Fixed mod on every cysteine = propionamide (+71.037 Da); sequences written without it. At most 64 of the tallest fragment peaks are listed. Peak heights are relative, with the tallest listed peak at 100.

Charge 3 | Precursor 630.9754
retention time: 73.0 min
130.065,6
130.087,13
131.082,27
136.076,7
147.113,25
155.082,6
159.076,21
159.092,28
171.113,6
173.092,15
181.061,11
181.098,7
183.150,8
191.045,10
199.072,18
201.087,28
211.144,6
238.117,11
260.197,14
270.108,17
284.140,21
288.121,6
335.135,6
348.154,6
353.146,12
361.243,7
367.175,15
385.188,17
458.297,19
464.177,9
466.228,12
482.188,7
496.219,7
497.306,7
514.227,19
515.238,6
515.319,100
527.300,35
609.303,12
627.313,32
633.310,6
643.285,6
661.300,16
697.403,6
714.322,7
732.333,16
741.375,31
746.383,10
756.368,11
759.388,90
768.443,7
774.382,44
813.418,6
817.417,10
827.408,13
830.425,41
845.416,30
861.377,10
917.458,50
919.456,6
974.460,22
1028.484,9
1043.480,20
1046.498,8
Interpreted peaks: 147.113 -> y1, 260.197 -> y2, 361.243 -> y3, 458.297 -> y4, 515.319 -> y5, 759.388 -> y7, 830.425 -> y8, 917.458 -> y9, 1046.498 -> y10, 211.144 -> b2, 627.313 -> b5, 774.382 -> b6, 845.416 -> b7, 974.460 -> b8, 130.087 -> y1-NH3, 497.306 -> y5-H2O, 741.375 -> y7-H2O, 1028.484 -> y10-H2O, 515.238 -> y10-NH3^2+, 609.303 -> b5-H2O, 756.368 -> b6-H2O, 827.408 -> b7-H2O, 1043.480 -> b9-H2O, 183.150 -> a2, 746.383 -> a6, 131.082 -> internal SA-CO, 155.082 -> internal GP, 159.076 -> internal SA, 173.092 -> internal AE-CO, 201.087 -> internal AE, 270.108 -> internal DGP, 284.140 -> internal PW, 288.121 -> internal AES, 348.154 -> internal EFA, 367.175 -> internal PWT-H2O, 385.188 -> internal PWT, 514.227 -> internal PWTE, 661.300 -> internal PWTEF, 732.333 -> internal PWTEFA, 159.092 -> Imm-W
Proposed peptide: LPWTEFAESAEDGPTIK
Confidence: 0.99
Modified residues: none; Molecular formula: C86H127N19O29; Calculated monoisotopic mass: 1889.9047 Da; Precursor mass error: -0.2 ppm; Share of listed intensity explained: 80%; Source protein: Beta-ureidopropionase 1 (UPB1, A0A3Q1MFR9); Residues: 133-149; Measured neutral mass: 1889.904 Da

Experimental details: The specimen is from Bos taurus. Conditions of this sample: strain: German Holstein; material: kidney cortex and medulla; medium: total mixed ration, 15% crude protein. Peptides were generated by digestion with trypsin. The peptides were measured on Q Exactive HF.